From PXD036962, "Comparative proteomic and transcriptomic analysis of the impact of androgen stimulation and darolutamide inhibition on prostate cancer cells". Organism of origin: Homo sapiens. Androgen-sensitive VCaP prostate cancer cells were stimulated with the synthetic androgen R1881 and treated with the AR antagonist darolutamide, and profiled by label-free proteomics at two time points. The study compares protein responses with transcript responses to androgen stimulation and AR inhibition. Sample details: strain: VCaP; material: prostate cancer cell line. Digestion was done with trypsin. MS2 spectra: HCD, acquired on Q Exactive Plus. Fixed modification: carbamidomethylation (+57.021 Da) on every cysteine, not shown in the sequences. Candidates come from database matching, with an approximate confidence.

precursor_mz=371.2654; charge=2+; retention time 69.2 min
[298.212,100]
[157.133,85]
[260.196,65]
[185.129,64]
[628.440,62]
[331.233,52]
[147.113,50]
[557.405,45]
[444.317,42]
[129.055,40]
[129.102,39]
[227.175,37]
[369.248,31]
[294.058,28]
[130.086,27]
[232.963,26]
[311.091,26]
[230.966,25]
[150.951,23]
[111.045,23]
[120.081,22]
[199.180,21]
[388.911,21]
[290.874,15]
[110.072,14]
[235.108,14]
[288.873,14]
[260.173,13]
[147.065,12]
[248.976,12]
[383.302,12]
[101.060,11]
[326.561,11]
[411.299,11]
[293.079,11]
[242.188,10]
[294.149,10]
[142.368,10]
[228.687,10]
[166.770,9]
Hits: {"LALLALK": 0.95}
PTMs: none
Mass error: +0.3 ppm
Bonds covered: 6 of 6
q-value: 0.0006
From protein: Superkiller complex protein 3 (SKIC3, Q6PGP7)
Position in protein: 1446-1452
Organism: Homo sapiens
Measured neutral mass: 740.516 Da
Fragment annotation:
m/z 129.102: y1-H2O+
m/z 130.086: y1-NH3+
m/z 147.113: y1+
m/z 157.133: a2+
m/z 185.129: b2+
m/z 199.180: int LL-CO
m/z 227.175: int LL
m/z 242.188: y2-H2O+
m/z 260.196: y2+
m/z 298.212: b3+
m/z 331.233: y3+
m/z 369.248: int ALLA
m/z 383.302: a4+
m/z 411.299: b4+
m/z 444.317: y4+
m/z 557.405: y5+
m/z 628.440: y6+